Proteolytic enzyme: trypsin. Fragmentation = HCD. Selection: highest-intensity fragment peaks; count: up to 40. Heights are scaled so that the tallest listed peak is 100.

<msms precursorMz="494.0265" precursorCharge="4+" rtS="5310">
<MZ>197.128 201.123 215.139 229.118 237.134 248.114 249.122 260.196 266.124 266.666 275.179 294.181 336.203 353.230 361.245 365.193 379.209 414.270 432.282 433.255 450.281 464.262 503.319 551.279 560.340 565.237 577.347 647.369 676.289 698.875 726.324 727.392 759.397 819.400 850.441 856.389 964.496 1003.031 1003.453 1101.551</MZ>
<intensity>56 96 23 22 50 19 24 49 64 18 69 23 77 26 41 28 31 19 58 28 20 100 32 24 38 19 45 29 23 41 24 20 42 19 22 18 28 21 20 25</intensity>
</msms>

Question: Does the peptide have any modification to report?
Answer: None.

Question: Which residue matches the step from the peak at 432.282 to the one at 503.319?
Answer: The observed gap, 71.037, agrees with the residue mass of alanine (A), 71.037.

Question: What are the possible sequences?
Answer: VVHQIPVVHTSESGAATLK (confidence 98%)

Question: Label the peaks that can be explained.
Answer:
  197.128 internal-PV
  215.139 internal-TL
  237.134 internal-VH
  260.196 y2
  266.124 internal-HQ
  336.203 b3
  361.245 y3
  365.193 internal-VHQ
  379.209 internal-HQI
  414.270 y4-H2O
  432.282 y4
  433.255 internal-PVVH
  464.262 b4
  503.319 y5
  551.279 y11^2
  560.340 y6
  577.347 b5
  647.369 y7
  698.875 y14^2
  964.496 y10
  1101.551 y11

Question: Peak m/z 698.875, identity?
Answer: The signal at m/z 698.875 is annotated y14^2: the last 14 residues (PVVHTSESGAATLK), charge 2+.